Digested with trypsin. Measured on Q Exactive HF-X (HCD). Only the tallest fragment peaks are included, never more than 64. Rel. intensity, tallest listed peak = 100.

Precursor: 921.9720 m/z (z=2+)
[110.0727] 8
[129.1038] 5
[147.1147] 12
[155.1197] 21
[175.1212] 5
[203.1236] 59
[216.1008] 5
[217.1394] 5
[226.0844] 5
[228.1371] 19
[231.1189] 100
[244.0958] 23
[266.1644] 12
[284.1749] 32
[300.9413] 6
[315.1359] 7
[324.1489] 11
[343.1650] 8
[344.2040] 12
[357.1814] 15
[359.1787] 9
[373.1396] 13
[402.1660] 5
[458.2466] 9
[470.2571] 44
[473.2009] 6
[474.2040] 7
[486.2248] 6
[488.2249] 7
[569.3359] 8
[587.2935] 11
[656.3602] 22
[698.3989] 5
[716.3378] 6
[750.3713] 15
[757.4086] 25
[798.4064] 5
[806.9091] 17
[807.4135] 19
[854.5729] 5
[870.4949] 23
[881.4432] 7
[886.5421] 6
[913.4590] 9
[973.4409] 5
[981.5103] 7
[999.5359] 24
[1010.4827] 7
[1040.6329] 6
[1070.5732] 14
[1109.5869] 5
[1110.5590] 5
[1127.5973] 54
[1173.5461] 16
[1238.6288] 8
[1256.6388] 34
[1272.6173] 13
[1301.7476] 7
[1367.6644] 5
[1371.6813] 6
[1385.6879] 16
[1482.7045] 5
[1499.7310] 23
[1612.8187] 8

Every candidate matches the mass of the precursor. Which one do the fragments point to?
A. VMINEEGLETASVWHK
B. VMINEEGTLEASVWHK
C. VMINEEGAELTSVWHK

C, that is, VMINEEGAELTSVWHK.

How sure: 99%
Annotation: 231.1189: b2; 203.1236: a2; 1127.5973: y10; 470.2571: y3; 1256.6388: y11; 284.1749: y2; 757.4086: y6; 999.5359: y8; 1499.7310: y13; 244.0958: int(NE); 870.4949: y7; 656.3602: y5; 807.4135: y14++ isotope; 228.1371: int(IN); 806.9091: y14++; 1385.6879: y12; 750.3713: y13++; 357.1814: int(INE); 1070.5732: y9; 373.1396: int(NEE); 344.2040: b3; 147.1147: y1; 266.1644: y2-H2O; 324.1489: int(WH); 587.2935: b5; 458.2466: b4; 913.4590: p-NH3++; 359.1787: int(MIN); 110.0727: immonium H; 1238.6288: y11-H2O; 1612.8187: y14; 488.2249: int(MINE); 716.3378: b6; 486.2248: int(INEE); 129.1038: y1-H2O; 973.4409: b9; 216.1008: int(NE-CO); 1367.6644: y12-H2O; 226.0844: int(NE-H2O); 1482.7045: y13-NH3; 1109.5869: y10-H2O